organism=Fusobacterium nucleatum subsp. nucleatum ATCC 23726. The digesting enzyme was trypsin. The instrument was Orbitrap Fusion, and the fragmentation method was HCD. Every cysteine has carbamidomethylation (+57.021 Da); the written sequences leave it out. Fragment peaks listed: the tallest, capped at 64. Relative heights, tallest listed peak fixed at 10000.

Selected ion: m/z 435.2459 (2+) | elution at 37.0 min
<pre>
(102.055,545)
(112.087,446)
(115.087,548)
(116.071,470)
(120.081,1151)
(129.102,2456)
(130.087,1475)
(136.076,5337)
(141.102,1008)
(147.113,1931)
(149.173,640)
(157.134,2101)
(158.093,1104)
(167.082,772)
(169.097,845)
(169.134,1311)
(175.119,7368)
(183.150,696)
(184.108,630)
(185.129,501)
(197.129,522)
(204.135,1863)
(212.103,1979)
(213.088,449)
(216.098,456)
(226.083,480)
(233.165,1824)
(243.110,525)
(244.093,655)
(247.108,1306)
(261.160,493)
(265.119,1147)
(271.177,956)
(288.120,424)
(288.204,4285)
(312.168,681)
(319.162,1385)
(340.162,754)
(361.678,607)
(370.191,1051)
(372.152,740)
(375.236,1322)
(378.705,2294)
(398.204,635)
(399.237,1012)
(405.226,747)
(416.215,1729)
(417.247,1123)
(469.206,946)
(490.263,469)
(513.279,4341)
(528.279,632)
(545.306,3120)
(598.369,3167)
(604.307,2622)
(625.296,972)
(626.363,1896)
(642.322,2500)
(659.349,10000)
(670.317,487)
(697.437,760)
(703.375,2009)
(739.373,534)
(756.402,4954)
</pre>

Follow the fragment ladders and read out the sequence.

For precursor m/z 435.2459 and charge 2+: neutral mass 868.477 Da.

With water plus a proton (19.018) as the starting point, the y ladder from the C-terminus reads:
y1 175.119: +156.101 = R
y2 288.204: +113.085 = L/I
y3 417.247: +129.043 = E
y4 545.306: +128.059 = Q
y5 659.349: +114.043 = N
y6 756.402: +97.053 = P
Step from the last y ion to MH+: 113.08 = L/I

So the match is IPNQEIR, and its mass works out to 868.477 Da. Caveat: nothing in these steps tells L from I.

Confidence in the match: secure
Peaks accounted for:
ion	m/z
imm(E)	102.055
imm(R-NH3)	112.087
y1-NH3	158.093
y1	175.119
a2	183.150
internal PN-CO	184.108
internal PN	212.103
internal NQ	243.110
y2-NH3	271.177
y2	288.204
internal PNQ	340.162
y6-NH3^2	370.191
internal NQE	372.152
y6^2	378.705
y3-H2O	399.237
y3	417.247
internal PNQE	469.206
y4-NH3	528.279
y4	545.306
y5-NH3	642.322
y5	659.349
y6-NH3	739.373
y6	756.402